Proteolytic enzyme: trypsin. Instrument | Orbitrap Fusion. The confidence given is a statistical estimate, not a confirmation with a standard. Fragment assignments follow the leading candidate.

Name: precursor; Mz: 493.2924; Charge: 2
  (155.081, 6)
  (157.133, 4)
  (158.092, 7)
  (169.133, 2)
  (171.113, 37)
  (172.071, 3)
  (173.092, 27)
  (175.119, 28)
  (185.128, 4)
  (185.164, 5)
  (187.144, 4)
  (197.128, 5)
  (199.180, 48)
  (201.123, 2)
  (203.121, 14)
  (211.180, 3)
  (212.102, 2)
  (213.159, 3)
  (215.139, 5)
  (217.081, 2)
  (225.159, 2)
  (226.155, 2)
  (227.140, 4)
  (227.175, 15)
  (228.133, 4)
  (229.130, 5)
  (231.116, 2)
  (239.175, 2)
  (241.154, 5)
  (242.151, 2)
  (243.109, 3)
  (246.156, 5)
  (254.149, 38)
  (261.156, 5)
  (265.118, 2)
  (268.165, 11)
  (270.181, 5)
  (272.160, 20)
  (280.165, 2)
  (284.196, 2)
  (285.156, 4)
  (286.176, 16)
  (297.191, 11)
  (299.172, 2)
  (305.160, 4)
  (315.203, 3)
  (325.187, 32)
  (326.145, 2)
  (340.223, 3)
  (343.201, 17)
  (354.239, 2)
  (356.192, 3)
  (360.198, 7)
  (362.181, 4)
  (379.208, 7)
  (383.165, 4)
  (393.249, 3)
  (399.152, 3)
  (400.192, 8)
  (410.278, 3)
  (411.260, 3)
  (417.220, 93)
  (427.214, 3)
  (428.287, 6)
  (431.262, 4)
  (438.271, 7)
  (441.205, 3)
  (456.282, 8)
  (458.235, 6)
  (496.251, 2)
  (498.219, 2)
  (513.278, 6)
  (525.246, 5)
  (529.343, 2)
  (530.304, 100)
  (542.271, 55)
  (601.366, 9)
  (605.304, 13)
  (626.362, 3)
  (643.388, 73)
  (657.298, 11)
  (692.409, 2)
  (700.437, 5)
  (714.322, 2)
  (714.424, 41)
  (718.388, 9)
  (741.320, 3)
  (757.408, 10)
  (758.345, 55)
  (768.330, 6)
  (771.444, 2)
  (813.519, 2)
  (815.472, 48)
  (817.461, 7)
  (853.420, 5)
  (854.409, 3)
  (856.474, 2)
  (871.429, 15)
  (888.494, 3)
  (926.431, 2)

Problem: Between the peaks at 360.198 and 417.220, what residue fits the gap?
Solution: Here the gap is 57.022, a match for glycine (G) with its residue mass of 57.021.

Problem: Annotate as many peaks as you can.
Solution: 530.304 y5, 417.220 y4, 643.388 y6, 815.472 y8, 714.424 y7, 254.149 b3-H2O, 171.113 b2, 325.187 b4-H2O, 175.119 y1, 173.092 TA internal, 272.160 b3, 343.201 b4, 286.176 ITA internal, 268.165 ITA-H2O internal, 400.192 y4-NH3, 456.282 b5, 158.092 y1-NH3, 360.198 y3, 438.271 b5-H2O, 428.287 a5, 155.081 TA-H2O internal, 513.278 y5-NH3, 229.130 y2-NH3, 197.128 IT-H2O internal, 246.156 y2, 215.139 IT internal, 187.144 IT-CO internal, 285.156 IGN internal, 157.133 AL-CO internal, 185.128 AL internal, 626.362 y6-NH3, 315.203 a4, 243.109 GNA internal, 172.071 GN internal, 356.192 IGNA internal, 284.196 LIG internal

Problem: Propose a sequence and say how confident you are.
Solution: GITALIGNAR
Estimated confidence: firm, 99%
Next best: -
Likely co-fragmented peptide: ILTDYGFR, 2+, precursor 492.76. Ions: 227.175 b2, 379.208 y3, 542.271 y4, 657.298 y5, 758.345 y6, 871.429 y7